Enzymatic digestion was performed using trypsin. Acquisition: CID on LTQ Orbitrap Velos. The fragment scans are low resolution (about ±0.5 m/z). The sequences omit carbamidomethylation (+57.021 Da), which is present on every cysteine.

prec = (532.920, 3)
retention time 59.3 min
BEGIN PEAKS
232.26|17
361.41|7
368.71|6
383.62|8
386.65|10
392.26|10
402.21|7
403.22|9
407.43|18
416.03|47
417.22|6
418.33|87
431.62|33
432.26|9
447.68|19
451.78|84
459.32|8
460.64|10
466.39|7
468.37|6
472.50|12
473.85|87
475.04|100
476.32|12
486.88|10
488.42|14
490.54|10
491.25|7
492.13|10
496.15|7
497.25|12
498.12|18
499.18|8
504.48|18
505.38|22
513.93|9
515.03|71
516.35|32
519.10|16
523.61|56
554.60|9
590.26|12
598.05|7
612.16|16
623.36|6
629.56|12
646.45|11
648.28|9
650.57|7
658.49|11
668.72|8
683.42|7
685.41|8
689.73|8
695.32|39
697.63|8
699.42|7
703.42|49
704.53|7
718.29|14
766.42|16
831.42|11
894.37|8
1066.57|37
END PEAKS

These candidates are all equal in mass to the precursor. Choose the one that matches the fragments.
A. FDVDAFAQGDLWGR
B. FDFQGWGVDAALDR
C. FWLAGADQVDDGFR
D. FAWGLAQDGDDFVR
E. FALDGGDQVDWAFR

The answer is A, FDVDAFAQGDLWGR. Matched b and y ions stand at 11 for A, 2 for B, 4 for C, 3 for D and 4 for E.

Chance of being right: 99%
Assignments:
mz,ion
418.33,y3
451.78,y8++
703.42,y6
416.03,y7++
695.32,b6
1066.57,b10
447.68,b8++
407.43,y7-H2O++
232.26,y2
766.42,b7
590.26,b11++
476.32,b9++
831.42,y7
646.45,y5
459.32,b4-H2O
685.41,y6-H2O
894.37,b8
704.53,y6 isotope
683.42,b12++